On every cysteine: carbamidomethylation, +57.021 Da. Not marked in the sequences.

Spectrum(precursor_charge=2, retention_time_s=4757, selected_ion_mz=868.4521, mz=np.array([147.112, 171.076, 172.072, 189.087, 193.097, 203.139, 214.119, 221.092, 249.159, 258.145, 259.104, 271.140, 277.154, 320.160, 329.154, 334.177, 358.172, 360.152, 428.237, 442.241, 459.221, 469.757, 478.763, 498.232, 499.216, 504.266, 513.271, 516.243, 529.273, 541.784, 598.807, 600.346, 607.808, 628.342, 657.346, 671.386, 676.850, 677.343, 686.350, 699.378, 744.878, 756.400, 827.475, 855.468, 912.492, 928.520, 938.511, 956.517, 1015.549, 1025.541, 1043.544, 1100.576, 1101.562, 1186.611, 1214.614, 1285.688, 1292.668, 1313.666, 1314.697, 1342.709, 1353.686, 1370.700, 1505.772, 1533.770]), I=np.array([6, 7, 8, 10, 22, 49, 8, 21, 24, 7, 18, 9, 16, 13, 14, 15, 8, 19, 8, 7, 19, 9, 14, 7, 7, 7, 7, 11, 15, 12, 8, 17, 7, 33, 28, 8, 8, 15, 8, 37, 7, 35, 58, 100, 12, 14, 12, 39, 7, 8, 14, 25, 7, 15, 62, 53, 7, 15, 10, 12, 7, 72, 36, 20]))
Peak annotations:
* 855.468 = b9
* 1370.700 = b15
* 1214.614 = b13
* 827.475 = a9
* 203.139 = y2
* 956.517 = b10
* 699.378 = b7
* 1505.772 = a16
* 756.400 = b8
* 628.342 = b6
* 657.346 = b14++
* 1100.576 = b12
* 249.159 = YL-CO internal
* 193.097 = GY-CO internal
* 221.092 = GY internal
* 1533.770 = b16
* 360.152 = TSGN internal
* 259.104 = SGN internal
* 600.346 = a6
* 277.154 = YL internal
* 1186.611 = a13
* 529.273 = b5
* 677.343 = b15-NH3++
* 334.177 = GYL internal
* 478.763 = b10++
* 329.154 = b3
* 1043.544 = b11
* 928.520 = a10
* 320.160 = VGY internal
* 938.511 = b10-H2O
* 541.784 = b12-H2O++
* 1342.709 = a15
* 189.087 = TS internal
* 271.140 = GNV internal
* 469.757 = b10-H2O++
* 214.119 = NV internal
* 172.072 = GN internal
* 676.850 = b15-H2O++
* 358.172 = SGNV internal
* 1025.541 = b11-H2O
* 428.237 = b9++
* 671.386 = a7
* 598.807 = b13-H2O++
* 1015.549 = a11
* 607.808 = b13++
* 442.241 = b4
* 258.145 = SVA internal
* 1353.686 = b15-NH3
* 513.271 = b11-H2O++
* 171.076 = TS-H2O internal
Peptide: DGRISVAGVTSGNVGYLA (confidence 99%)
Monoisotopic mass: 1734.8901 Da; Error: -0.2 ppm; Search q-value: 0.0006; Observed mass: 1734.890 Da; Order not shown by the fragments: D1-R3, L17-A18

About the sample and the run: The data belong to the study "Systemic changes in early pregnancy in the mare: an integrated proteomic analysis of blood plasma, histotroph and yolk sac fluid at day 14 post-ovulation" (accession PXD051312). Sample from Equus caballus. enzyme=trypsin. For these spectra the fragmentation method was HCD.